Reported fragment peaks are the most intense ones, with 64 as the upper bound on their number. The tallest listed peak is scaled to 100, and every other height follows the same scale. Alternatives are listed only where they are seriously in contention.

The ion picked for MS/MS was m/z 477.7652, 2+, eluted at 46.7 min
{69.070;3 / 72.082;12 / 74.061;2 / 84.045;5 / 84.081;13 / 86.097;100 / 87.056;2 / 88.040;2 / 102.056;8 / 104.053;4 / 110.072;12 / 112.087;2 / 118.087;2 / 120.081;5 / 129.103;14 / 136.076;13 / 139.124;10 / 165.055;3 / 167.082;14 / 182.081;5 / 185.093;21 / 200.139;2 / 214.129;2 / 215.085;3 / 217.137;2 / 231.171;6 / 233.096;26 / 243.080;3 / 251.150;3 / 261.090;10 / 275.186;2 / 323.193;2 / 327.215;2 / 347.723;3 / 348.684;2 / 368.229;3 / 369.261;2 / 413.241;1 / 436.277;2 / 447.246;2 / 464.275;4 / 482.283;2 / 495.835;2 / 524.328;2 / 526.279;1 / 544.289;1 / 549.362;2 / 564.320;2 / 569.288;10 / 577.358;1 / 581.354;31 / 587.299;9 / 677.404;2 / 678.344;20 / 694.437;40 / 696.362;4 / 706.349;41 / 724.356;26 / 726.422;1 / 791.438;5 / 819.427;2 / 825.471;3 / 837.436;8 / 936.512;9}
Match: EMLGRHIV
How sure: 0.99
Mods: none
Elemental formula: C41H71N13O11S
Share of listed intensity explained: 70%
Cleavages seen: 7 of 7
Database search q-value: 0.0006
Source protein: N-acetyl-D-glucosamine kinase (NAGK, Q9UJ70)
Protein's organism: Homo sapiens
Observed mass: 953.516 Da
Fragment ions: imm(V) at 72.082, imm(E-H2O) at 84.045, imm(L/I) at 86.097, a1 at 102.056, imm(M) at 104.053, imm(H) at 110.072, imm(R-NH3) at 112.087, y1 at 118.087, int GR at 214.129, y2 at 231.171, a2 at 233.096, b2-H2O at 243.080, int HI at 251.150, b2 at 261.090, int LGR at 327.215, y6++ at 347.723, y3 at 368.229, y7++ at 413.241, int LGRH at 464.275, y4 at 524.328, y5-NH3 at 564.320, b5-H2O at 569.288, y5 at 581.354, b5 at 587.299, y6-NH3 at 677.404, y6 at 694.437, a6 at 696.362, b6-H2O at 706.349, b6 at 724.356, b7-H2O at 819.427, y7 at 825.471, b7 at 837.436

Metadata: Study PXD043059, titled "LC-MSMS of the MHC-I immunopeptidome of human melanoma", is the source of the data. organism=Homo sapiens. Experimental condition: extract: MHC class I immunoprecipitated peptides. Data were acquired on peptides that had not been treated with a protease. Data acquired on orbitrap.